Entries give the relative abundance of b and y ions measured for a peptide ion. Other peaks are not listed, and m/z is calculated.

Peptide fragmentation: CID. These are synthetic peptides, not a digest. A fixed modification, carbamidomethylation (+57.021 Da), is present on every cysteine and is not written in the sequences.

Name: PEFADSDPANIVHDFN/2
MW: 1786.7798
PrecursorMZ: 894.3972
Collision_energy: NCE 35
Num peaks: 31
374.1711 7 b(3)
445.2082 5 b(4)
513.7538 6 y(9)(2+)
532.2150 22 y(4)
560.2351 33 b(5)
614.7833 2 y(11)(2+)
631.2834 21 y(5)
647.2672 8 b(6)
672.2968 1 y(12)(2+)
697.3228 11 b(13)(2+)
744.3675 24 y(6)
754.8362 48 b(14)(2+)
762.2941 100 b(7)
781.3495 10 y(14)(2+)
828.3704 54 b(15)(2+)
845.8708 4 y(15)(2+)
858.4105 12 y(7)
859.3469 10 b(8)
929.4476 3 y(8)
930.3840 9 b(9)
1026.5004 99 y(9)
1044.4269 7 b(10)
1141.5272 14 y(10)
1157.5110 19 b(11)
1228.5593 30 y(11)
1256.5793 18 b(12)
1343.5862 12 y(12)
1393.6383 4 b(13)
1414.6233 7 y(13)
1508.6652 3 b(14)
1561.6918 5 y(14)

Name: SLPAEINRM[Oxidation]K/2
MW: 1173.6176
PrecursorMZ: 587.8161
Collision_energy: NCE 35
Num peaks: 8
298.1761 2 b(3)
439.2317 1 y(7)(2+)
487.7580 100 y(8)(2+)
564.2922 3 y(4)
677.3763 3 y(5)
806.4189 2 y(6)
877.4560 2 y(7)
974.5088 6 y(8)

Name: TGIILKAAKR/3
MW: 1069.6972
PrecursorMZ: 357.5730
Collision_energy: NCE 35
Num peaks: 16
159.0764 10 b(2)
175.1190 3 y(1)
223.1477 5 y(4)(2+)
272.1605 10 b(3)
287.1952 5 y(5)(2+)
313.7154 3 b(6)(2+)
343.7372 20 y(6)(2+)
349.2340 2 b(7)(2+)
374.2510 2 y(3)
385.2445 2 b(4)
400.2793 83 y(7)(2+)
445.2881 7 y(4)
456.8213 100 y(8)(2+)
485.3320 64 y(9)(2+)
498.3286 2 b(5)
573.3831 2 y(5)

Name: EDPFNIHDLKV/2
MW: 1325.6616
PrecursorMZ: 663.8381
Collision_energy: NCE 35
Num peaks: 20
245.0768 5 b(2)
246.1812 4 y(2)
306.1792 1 y(5)(2+)
342.1296 1 b(3)
359.2653 14 y(3)
427.1956 2 b(7)(2+)
474.2922 5 y(4)
493.2769 2 y(8)(2+)
541.8033 100 y(9)(2+)
599.3168 6 y(10)(2+)
603.2409 2 b(5)
605.2986 10 b(10)(2+)
611.3511 10 y(5)
716.3250 3 b(6)
724.4352 6 y(6)
838.4781 4 y(7)
853.3839 2 b(7)
968.4108 5 b(8)
1081.4949 5 b(9)
1082.5994 3 y(9)

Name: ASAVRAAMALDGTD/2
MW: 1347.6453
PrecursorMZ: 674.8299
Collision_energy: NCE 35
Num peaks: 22
235.0925 3 y(2)
292.1139 6 y(3)
379.7025 2 b(8)(2+)
407.1409 18 y(4)
415.2211 10 b(9)(2+)
471.7631 10 b(10)(2+)
485.2831 2 b(5)
510.7426 1 y(10)(2+)
520.2249 10 y(5)
529.2766 23 b(11)(2+)
557.7873 15 b(12)(2+)
560.2768 1 y(11)(2+)
591.2620 18 y(6)
595.7953 2 y(12)(2+)
608.3112 55 b(13)(2+)
627.3573 1 b(7)
639.3113 3 y(13)(2+)
758.3978 31 b(8)
829.4349 20 b(9)
942.5189 100 b(10)
1057.5459 32 b(11)
1114.5674 11 b(12)

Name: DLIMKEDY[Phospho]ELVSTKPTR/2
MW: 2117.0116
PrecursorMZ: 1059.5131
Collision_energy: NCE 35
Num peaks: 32
342.2024 8 b(3)
373.2194 23 y(3)
473.2428 3 b(4)
501.3144 15 y(4)
602.3621 14 y(5)
609.2434 6 b(9)(2+)
637.3130 1 y(10)(2+)
665.7855 1 b(10)(2+)
689.3940 100 y(6)
715.3196 1 b(11)(2+)
730.3804 13 b(6)
788.4625 22 y(7)
809.3595 4 b(13)(2+)
823.3953 22 y(13)(2+)
845.4073 19 b(7)
888.9155 35 y(14)(2+)
901.5466 14 y(8)
921.9334 2 b(15)(2+)
945.4576 12 y(15)(2+)
1001.9996 33 y(16)(2+)
1030.5891 11 y(9)
1088.4370 12 b(8)
1217.4796 3 b(9)
1273.6188 30 y(10)
1330.5636 5 b(10)
1388.6458 18 y(11)
1429.6321 21 b(11)
1516.6641 3 b(12)
1517.6884 6 y(12)
1645.7833 6 y(13)
1745.8068 7 b(14)
1943.9072 2 b(16)

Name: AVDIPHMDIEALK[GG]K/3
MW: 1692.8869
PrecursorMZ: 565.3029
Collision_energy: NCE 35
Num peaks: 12
171.1128 2 b(2)
286.1397 3 b(3)
389.2507 1 y(2)
399.2238 2 b(4)
502.3347 2 y(3)
573.3719 2 y(4)
648.3425 23 y(10)(2+)
702.4145 2 y(5)
704.8845 5 y(11)(2+)
762.3979 100 y(12)(2+)
774.3979 1 b(13)(2+)
811.9322 1 y(13)(2+)

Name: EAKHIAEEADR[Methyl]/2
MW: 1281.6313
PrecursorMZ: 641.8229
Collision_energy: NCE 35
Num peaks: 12
189.1346 1 y(1)
375.1987 1 y(3)
477.7356 9 y(8)(2+)
504.2412 2 y(4)
541.7831 5 y(9)(2+)
577.3016 4 y(10)(2+)
579.3250 3 b(5)
633.2839 100 y(5)
704.3210 12 y(6)
817.4050 8 y(7)
954.4639 13 y(8)
1094.5112 2 b(10)

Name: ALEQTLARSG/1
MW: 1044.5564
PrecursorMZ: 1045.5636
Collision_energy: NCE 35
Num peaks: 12
390.2096 1 y(4)
442.2296 4 b(4)
503.2936 7 y(5)
543.2773 7 b(5)
604.3413 4 y(6)
656.3614 8 b(6)
727.3985 5 b(7)
732.3999 100 y(7)
861.4424 7 y(8)
883.4996 58 b(8)
970.5316 21 b(9)
974.5266 2 y(9)